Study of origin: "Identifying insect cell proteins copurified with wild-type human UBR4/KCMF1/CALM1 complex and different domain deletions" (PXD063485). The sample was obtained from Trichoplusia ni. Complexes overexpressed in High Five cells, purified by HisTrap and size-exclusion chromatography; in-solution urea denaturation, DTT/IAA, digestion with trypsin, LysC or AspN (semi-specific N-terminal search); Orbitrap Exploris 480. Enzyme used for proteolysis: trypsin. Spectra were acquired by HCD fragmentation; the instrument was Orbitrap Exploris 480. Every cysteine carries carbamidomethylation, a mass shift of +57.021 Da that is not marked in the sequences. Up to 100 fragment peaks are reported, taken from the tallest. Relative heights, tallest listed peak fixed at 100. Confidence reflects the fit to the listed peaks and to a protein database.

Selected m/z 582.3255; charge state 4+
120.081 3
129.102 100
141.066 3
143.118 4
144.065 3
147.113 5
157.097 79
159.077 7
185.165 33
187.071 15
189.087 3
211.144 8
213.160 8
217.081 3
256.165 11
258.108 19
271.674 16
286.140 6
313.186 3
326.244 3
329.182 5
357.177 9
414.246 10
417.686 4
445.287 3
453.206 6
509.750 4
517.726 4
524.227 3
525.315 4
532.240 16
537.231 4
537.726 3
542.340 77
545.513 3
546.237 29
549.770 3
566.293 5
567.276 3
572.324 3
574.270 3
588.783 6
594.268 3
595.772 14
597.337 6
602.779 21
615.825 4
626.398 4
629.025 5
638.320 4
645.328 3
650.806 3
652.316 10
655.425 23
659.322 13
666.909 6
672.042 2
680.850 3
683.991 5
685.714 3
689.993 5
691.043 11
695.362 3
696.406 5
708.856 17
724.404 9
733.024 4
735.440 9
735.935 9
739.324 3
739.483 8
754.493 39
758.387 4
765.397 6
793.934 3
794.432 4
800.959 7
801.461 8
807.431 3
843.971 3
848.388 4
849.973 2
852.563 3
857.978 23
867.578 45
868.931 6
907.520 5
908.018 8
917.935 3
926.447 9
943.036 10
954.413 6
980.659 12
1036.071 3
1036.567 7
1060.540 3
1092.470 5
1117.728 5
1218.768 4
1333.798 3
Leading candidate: [Carbamyl]-LVGEAVNMHNTHIIVIPAARK (confidence 85%)
Modified residues: carbamylation on the N-terminus
Monoisotopic mass: 2325.2740 Da
Explained intensity: 65%
Cleavages seen: 18 of 20
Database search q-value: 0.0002
From protein: Xaa-Pro aminopeptidase 3 (LOC113494580, A0A7E5VKQ5)
Location: 87-107
Organism: Trichoplusia ni
Interpreted peaks: a1 (129.102), y1 (147.113), b1 (157.097), int GE-28 (159.077), int IV-28 (185.165), int GE (187.071), int IP (211.144), int IV (213.160), b2 (256.165), int GEA (258.108), y5^2 (271.674), int VGE (286.140), b3 (313.186), int IIV (326.244), int VGEA (357.177), y4 (445.287), y5-17 (525.315), y5 (542.340), y15^3 (572.324), y17^3 (629.025), y6 (655.425), y12^2 (666.909), y18^3 (672.042), y19^3 (691.043), y13^2 (735.440), y13^2 isotope (735.935), y7 (754.493), y14^2 (800.959), y14^2 isotope (801.461), y15^2 (857.978), y8 (867.578), y16^2 (907.520), y16^2 isotope (908.018), y17^2 (943.036), y9 (980.659), y19^2 (1036.071), y10 (1117.728), y11 (1218.768)